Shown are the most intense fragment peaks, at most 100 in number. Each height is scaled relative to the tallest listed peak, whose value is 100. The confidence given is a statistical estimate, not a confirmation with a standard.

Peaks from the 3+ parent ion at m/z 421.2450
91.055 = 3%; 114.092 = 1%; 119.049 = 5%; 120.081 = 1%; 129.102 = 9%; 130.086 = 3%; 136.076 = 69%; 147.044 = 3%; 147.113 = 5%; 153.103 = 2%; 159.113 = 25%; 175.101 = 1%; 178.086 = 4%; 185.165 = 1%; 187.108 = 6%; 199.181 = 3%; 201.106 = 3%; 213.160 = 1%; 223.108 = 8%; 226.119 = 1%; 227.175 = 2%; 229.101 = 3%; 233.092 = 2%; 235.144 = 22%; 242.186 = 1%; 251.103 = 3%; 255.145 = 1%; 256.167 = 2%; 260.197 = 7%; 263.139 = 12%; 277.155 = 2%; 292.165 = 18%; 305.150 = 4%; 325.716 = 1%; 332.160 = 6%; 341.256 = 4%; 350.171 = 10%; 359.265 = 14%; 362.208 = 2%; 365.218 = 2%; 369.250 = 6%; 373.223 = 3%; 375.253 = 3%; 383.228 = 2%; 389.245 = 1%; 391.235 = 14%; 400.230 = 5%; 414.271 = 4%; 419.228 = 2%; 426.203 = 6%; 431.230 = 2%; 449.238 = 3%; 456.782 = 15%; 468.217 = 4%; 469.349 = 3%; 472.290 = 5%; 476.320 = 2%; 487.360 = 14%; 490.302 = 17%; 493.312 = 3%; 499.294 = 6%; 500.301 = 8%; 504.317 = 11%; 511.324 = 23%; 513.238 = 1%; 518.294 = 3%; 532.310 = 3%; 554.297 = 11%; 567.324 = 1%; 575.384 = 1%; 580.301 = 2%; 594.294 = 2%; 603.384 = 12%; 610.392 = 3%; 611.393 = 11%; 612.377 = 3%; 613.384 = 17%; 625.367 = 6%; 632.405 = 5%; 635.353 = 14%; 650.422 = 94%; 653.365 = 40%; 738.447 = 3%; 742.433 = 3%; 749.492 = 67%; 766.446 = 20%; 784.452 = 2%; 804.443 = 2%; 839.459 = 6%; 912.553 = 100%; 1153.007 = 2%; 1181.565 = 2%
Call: YSVYVYKVLK
Reliability: high
Elemental formula: C63H96N12O15; Calculated mass: 1260.7118 Da; Precursor mass error: +1.1 ppm; Backbone bonds with an ion: 8 of 9; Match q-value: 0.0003; Observed mass: 1260.713 Da
Fragment assignments: 129.102 y1-H2O; 130.086 y1-NH3; 136.076 immonium Y; 147.113 y1; 159.113 internal SV-CO; 185.165 internal VL-CO; 187.108 internal SV; 213.160 internal VL; 223.108 a2; 233.092 b2-H2O; 235.144 internal VY-CO; 242.186 y2-H2O; 251.103 b2; 260.197 y2; 263.139 internal VY; 292.165 internal YK; 325.716 y5(2+); 332.160 b3-H2O; 341.256 y3-H2O; 350.171 b3; 359.265 y3; 362.208 internal VYV; 375.253 y6(2+); 391.235 internal VYK; 426.203 internal YVY; 449.238 internal SVYV; 456.782 y7(2+); 469.349 y4-H2O; 487.360 y4; 490.302 internal VYKV; 504.317 internal YKVL; 513.238 b4; 554.297 internal YVYK; 594.294 b5-H2O; 650.422 y5; 749.492 y6; 912.553 y7

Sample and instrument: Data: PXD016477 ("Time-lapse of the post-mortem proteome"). The sample was sourced from Mus musculus. Sample details: strain: CBB6F1; material: mandible (dentary); genotype: wild type; treatment: post-mortem at 21 °C; time: 24 h post-mortem. Proteolysis was carried out with trypsin. Instrument for these spectra: Q Exactive.